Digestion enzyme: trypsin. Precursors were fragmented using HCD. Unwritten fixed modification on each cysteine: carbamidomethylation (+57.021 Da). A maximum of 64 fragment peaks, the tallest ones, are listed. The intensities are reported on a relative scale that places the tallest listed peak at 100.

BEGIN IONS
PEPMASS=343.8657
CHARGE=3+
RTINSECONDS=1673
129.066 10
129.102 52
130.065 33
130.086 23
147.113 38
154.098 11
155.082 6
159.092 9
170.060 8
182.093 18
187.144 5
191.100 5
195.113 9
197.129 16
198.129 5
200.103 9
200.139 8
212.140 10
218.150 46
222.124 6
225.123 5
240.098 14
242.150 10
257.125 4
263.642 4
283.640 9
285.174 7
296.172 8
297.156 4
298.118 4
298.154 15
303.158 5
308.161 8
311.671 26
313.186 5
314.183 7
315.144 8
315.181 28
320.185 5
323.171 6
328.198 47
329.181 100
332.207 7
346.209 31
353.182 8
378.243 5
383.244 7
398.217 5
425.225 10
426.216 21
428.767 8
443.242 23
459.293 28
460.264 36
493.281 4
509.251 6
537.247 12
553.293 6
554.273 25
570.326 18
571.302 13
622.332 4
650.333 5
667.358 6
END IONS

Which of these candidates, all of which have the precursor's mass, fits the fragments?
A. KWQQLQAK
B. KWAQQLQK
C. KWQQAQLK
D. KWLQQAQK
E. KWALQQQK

A
Matched b and y ions stand at 8 for A, 2 for B, 6 for C, 3 for D and 3 for E.

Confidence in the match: 0.99
Ions assigned:
129.10  y(1)-H2O+
130.09  y(1)-NH3+
147.11  y(1)+
159.09  W immonium
200.10  internal QA
200.14  y(2)-H2O+
218.15  y(2)+
222.12  b(3)++
242.15  internal QL
257.13  internal QQ
298.15  b(2)-NH3+
313.19  internal LQA
315.14  internal WQ
315.18  b(2)+
328.20  y(3)-H2O+
329.18  y(3)-NH3+
346.21  y(3)+
426.22  b(3)-NH3+
443.24  b(3)+
459.29  y(4)+
553.29  b(4)-H2O+
554.27  b(4)-NH3+
570.33  y(5)-NH3+
571.30  b(4)+
667.36  b(5)-NH3+